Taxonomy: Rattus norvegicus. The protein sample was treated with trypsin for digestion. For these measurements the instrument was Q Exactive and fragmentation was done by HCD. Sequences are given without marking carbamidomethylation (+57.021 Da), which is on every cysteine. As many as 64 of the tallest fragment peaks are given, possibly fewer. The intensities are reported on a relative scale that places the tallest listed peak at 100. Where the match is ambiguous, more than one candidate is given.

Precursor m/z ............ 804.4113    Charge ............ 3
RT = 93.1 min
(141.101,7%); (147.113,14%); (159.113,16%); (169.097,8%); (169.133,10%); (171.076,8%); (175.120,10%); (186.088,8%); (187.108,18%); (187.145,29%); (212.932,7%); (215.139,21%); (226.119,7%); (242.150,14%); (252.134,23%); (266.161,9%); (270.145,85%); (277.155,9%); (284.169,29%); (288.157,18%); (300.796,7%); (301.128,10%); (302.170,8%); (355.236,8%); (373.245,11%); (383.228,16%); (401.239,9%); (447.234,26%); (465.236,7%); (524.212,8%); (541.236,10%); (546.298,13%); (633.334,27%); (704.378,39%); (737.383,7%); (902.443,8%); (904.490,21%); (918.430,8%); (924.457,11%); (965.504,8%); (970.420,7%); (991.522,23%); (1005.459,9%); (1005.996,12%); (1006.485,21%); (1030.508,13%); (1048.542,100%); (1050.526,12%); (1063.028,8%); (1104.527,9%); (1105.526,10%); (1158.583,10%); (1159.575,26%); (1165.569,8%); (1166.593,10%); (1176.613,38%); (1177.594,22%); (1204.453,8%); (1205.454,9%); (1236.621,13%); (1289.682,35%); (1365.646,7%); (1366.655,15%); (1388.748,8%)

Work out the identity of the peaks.
147.113 → y1
284.169 → y2
447.234 → y3
546.298 → y4
633.334 → y5
704.378 → y6
904.490 → y8
991.522 → y9
1048.542 → y10
1176.613 → y11
1289.682 → y12
1388.748 → y13
924.457 → y18++
1005.996 → y19++
187.108 → b2
288.157 → b3
401.239 → b4
266.161 → y2-H2O
1158.583 → y11-H2O
1159.575 → y11-NH3
169.097 → b2-H2O
270.145 → b3-H2O
383.228 → b4-H2O
918.430 → b9-H2O
1005.459 → b10-H2O
1104.527 → b11-H2O
1105.526 → b11-NH3
159.113 → a2
373.245 → a4
186.088 → int QG
187.145 → int TL-CO
215.139 → int TL
242.150 → int LQ
277.155 → int LY
301.128 → int YH
302.170 → int STL
465.236 → int STLY

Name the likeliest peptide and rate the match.
VSTLYSNNGSVLQGSTVASVYHK - 99%

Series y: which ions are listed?
y1, y2, y3, y4, y5, y6, y8, y9, y10, y11, y12, y13, y18 and y19.